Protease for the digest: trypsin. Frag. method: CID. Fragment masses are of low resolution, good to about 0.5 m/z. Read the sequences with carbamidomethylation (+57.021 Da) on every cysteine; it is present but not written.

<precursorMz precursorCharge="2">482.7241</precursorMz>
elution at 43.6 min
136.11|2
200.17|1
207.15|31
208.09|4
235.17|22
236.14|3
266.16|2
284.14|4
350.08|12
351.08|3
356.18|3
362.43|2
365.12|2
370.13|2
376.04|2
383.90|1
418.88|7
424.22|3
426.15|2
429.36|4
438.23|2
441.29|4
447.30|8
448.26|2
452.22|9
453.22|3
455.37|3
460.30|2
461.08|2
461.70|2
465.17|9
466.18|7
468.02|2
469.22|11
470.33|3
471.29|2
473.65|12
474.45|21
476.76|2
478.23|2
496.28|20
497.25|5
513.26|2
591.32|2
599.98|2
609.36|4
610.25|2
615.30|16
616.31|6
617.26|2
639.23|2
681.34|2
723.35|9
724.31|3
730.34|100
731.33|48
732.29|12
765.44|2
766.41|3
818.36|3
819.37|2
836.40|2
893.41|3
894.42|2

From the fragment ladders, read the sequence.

The 2+ precursor at m/z 482.7241 corresponds to a neutral mass of 963.434 Da.

With water plus a proton (19.018) as the starting point, the y ladder from the C-terminus reads:
y? 452.22: +433.20 = a stretch of undetermined residues
y? 615.30: +163.08 = Y
y? 730.34: +115.04 = D
y? 893.41: +163.07 = Y
From the final y ion to the whole peptide (MH+): 71.03 = A

b series, N-terminal residue first, counted from a proton (1.007):
b2 235.17: +234.16 = perhaps A + Y, or F + S, or H + P, or M(+15.99) + S (order unknown)
b3 350.08: +114.91 = D
b? 818.36: +468.28 = a stretch of undetermined residues
Remainder from the last b ion to MH+ minus water: 128.07 = K/Q

Between the cleavages of b 818.36 and y 452.22, by the precursor mass: 305.13 = a stretch of undetermined residues

From these steps alone: AYDY[gap 305.13](K/Q).

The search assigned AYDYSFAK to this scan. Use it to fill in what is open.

305.13: SFA, 305.138 by calculation
Calculated mass 963.434 Da; observed 963.434 Da.

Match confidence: 0.99
Labelled peaks:
136.11  imm(Y)
207.15  a2
235.17  b2
350.08  b3
351.08  b3 isotope
447.30  y7++
452.22  y4
453.22  y4 isotope
473.65  parent-H2O++
615.30  y5
616.31  y5 isotope
730.34  y6
731.33  y6 isotope
818.36  b7
819.37  b7 isotope
893.41  y7
894.42  y7 isotope